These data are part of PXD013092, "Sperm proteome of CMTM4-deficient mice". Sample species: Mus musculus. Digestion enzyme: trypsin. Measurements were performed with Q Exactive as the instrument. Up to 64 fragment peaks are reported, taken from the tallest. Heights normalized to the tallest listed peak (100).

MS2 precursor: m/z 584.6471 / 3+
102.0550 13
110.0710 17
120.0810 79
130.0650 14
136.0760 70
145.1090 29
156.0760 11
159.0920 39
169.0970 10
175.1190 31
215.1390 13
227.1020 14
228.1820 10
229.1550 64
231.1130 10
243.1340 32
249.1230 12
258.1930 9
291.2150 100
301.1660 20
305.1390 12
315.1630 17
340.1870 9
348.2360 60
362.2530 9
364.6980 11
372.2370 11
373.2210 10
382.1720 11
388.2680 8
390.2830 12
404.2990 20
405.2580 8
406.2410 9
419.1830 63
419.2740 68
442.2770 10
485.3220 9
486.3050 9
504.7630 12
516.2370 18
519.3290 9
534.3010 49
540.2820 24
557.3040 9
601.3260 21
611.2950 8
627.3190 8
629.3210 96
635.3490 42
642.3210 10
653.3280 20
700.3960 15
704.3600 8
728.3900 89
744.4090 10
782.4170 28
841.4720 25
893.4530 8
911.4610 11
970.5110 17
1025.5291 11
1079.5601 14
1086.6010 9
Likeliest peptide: [iTRAQ4plex]-C[Carbamidomethyl]NPLVLEFTDAGK[iTRAQ4plex], very high, 99%
Molecular formula: C72[13C]6H126N18[15N]2O23S | Calculated mass: 1750.9167 Da | Precursor error: +1.6 ppm | Bonds covered: 12 of 12
Assignments:
* 291.2150 = y1
* 348.2360 = y2
* 419.2740 = y3
* 534.3010 = y4
* 635.3490 = y5
* 782.4170 = y6
* 911.4610 = y7
* 305.1390 = b1
* 419.1830 = b2
* 516.2370 = b3
* 629.3210 = b4
* 728.3900 = b5
* 841.4720 = b6
* 970.5110 = b7
* 893.4530 = y7-18
* 601.3260 = a4
* 700.3960 = a5
* 215.1390 = internal LE-28
* 231.1130 = internal FT-18
* 243.1340 = internal LE
* 249.1230 = internal FT
* 102.0550 = immonium E
* 120.0810 = immonium F
* 145.1090 = intact tag